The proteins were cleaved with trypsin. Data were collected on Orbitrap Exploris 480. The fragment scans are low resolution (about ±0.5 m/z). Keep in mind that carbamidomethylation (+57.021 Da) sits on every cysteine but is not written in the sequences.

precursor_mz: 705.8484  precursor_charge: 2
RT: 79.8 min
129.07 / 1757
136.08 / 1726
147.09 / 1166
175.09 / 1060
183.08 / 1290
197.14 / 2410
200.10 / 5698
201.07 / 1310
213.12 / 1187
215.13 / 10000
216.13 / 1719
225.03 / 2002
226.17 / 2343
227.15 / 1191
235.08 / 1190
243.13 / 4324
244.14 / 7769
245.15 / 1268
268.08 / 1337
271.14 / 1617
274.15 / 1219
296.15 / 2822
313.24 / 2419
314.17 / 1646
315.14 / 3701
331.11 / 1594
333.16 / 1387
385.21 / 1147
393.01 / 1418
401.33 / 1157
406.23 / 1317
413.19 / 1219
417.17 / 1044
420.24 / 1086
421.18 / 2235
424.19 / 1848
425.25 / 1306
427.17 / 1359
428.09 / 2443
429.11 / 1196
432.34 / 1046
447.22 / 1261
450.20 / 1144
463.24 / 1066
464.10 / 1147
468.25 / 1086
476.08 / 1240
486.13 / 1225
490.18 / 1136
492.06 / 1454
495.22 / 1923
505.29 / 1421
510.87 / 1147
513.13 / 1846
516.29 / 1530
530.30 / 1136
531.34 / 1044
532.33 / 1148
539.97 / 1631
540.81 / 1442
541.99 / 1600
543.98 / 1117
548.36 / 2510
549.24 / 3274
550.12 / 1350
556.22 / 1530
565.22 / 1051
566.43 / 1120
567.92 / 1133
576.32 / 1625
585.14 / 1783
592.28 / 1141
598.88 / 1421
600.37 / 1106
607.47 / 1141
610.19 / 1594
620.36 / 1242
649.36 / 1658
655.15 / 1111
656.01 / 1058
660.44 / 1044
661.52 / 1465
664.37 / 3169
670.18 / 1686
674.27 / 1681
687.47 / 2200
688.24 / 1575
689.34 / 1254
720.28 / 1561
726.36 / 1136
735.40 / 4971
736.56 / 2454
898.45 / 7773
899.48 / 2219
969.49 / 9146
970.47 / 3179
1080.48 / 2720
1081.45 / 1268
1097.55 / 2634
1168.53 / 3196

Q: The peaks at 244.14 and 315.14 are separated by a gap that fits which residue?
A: The separation is 71.00, consistent with alanine (A) at residue mass 71.04.

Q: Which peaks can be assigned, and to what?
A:
- y1, 147.09
- y2, 244.14
- y3, 315.14
- y5, 549.24
- y6, 664.37
- y7, 735.40
- y8, 898.45
- y9, 969.49
- y10, 1097.55
- y11, 1168.53
- b2, 243.13
- b3, 314.17
- b5, 513.13
- y1-H2O, 129.07
- y2-H2O, 226.17
- y10-NH3, 1080.48
- b2-H2O, 225.03
- b3-H2O, 296.15
- b4-H2O, 424.19
- b5-H2O, 495.22
- a2, 215.13
- Imm-Y, 136.08
- y5 isotope, 550.12
- y7 isotope, 736.56
- y8 isotope, 899.48
- y9 isotope, 970.47
- y10-NH3 isotope, 1081.45

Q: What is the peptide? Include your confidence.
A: {"ELAQAYADSFAPK": "near certain"}

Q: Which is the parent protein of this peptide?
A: Delta(24)-sterol reductase (SSR2, A0A0C6G3Q8), residues 251 to 263.

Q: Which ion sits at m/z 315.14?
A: The signal at m/z 315.14 corresponds to y3, namely the last 3 residues (APK), charge 1+.